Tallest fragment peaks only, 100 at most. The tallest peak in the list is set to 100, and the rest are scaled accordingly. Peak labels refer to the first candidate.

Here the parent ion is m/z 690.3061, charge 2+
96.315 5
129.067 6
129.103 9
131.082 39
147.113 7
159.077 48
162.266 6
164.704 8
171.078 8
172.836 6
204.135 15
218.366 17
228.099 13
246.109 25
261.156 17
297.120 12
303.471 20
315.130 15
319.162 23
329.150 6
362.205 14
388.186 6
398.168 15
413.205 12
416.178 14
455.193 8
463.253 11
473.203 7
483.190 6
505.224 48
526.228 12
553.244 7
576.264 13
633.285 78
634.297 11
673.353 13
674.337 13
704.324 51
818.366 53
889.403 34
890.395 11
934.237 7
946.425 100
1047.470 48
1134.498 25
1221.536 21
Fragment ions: 147.113 y1 +K | 204.135 y2 +G | 319.162 y3 +D | 505.224 y5 +GE | 576.264 y6 +A | 633.285 y7 +G | 704.324 y8 +A | 818.366 y9 +N | 889.403 y10 +A | 946.425 y11 +G | 1047.470 y12 +T | 1134.498 y13 +S | 1221.536 y14 +S | 159.077 b2 +SA | 246.109 b3 +S | 129.103 y1-H2O | 228.099 b3-H2O | 315.130 b4-H2O | 416.178 b5-H2O | 473.203 b6-H2O | 131.082 a2 | 129.067 GA internal
Candidates:
#1 SASSTGANAGAGEDGK (confidence 99%)
Modifications: none
Precursor error: +1.1 ppm
Share of listed intensity explained: 74%
Backbone bonds with an ion: 13 of 15
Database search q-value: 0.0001
Protein: LD30155p (lost, Q9VN21)
Residues: 500-515
Protein's organism: Drosophila melanogaster

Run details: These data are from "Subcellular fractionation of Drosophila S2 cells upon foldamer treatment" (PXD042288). Taxonomy: Drosophila melanogaster. Conditions of this sample: material: cultured cells; medium: Schneider's Drosophila medium; time: 48 h. Enzyme used for proteolysis: trypsin. These are HCD spectra acquired on Q Exactive HF.